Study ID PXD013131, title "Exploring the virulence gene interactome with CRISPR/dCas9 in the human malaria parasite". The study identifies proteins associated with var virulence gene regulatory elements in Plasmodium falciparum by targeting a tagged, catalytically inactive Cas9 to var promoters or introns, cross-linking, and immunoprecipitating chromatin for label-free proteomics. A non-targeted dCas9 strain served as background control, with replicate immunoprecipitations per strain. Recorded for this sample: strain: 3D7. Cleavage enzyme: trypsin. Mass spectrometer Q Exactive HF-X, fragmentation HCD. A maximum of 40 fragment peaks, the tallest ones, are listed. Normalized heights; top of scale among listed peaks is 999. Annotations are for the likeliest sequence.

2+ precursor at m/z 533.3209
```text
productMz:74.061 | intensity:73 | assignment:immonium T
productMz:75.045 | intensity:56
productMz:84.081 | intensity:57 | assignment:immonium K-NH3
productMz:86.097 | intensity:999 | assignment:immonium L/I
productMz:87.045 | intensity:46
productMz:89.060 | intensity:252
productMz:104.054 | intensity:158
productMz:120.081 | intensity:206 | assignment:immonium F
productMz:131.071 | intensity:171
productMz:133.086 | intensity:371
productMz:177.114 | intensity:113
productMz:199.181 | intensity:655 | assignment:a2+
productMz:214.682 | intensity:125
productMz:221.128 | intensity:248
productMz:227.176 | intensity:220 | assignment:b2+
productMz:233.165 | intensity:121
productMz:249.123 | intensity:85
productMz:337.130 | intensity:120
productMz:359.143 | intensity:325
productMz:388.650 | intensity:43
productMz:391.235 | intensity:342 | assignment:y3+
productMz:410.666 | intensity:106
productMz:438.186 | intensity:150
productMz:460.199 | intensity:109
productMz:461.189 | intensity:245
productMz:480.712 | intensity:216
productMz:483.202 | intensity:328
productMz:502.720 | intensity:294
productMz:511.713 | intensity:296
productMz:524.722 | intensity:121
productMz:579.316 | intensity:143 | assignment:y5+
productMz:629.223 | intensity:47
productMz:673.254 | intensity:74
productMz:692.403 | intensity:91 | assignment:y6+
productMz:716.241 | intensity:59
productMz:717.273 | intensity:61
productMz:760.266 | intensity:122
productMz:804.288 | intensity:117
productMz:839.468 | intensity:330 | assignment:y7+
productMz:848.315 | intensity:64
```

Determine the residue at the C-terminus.
Lysine (K).

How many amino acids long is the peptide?
The peptide is 9 residues long.

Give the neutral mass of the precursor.
Take the m/z, subtract 1.00728, multiply what remains by 2, and you get 1064.627 Da.

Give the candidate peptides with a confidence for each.
IIFISTPFK, probability 99%